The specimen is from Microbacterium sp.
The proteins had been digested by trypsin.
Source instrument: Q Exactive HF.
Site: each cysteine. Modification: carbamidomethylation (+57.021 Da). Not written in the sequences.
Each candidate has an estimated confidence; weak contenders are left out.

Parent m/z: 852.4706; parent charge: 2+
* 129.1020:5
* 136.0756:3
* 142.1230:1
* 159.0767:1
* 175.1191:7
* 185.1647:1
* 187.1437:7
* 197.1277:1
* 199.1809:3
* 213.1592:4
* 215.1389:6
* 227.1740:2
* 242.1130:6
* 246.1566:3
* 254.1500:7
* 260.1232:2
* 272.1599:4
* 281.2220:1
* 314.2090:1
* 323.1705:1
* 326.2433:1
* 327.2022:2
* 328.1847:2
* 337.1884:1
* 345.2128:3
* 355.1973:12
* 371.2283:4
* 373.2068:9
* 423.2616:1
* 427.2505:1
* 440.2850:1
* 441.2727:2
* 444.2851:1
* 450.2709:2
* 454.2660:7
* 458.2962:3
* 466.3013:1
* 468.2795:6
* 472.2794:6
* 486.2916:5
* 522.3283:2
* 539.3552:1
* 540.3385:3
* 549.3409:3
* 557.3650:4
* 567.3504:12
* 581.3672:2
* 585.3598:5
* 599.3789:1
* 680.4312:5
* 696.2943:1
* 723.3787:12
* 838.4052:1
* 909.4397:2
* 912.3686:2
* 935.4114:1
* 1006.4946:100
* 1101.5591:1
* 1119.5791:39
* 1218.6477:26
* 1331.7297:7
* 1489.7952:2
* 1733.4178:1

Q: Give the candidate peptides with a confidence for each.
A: LTGTLVLPADTAYAAAR
How sure: 0.99
Lower-ranked matches: nothing close

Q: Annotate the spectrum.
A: y_10 (1006.4946); y_11 (1119.5791); y_12 (1218.6477); y_7 (723.3787); b_4-H2O (355.1973); b_6-H2O (567.3504); b_4 (373.2068); y_1 (175.1191); b_3-H2O (254.1500); y_13 (1331.7297); a_2 (187.1437); b_2 (215.1389); b_5-H2O (468.2795); internal TGT-H2O (242.1130); b_6 (585.3598); b_5 (486.2916); b_7-H2O (680.4312); a_6 (557.3650); b_3 (272.1599); internal GTLV (371.2283); internal LV (213.1592); imm(Y) (136.0756); y_2 (246.1566); a_4 (345.2128); a_5 (458.2962); y_9 (909.4397); internal TGT (260.1232); y_15 (1489.7952); internal TG (159.0767); internal LVL (326.2433); b_2-H2O (197.1277); internal TLV (314.2090); y_8 (838.4052); internal LV-CO (185.1647); y_11-H2O (1101.5591)

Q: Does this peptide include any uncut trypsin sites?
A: No site was missed.

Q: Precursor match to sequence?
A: The error is +0.7 ppm relative to the theoretical m/z of 852.4700.

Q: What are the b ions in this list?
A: b2, b3, b4, b5 and b6.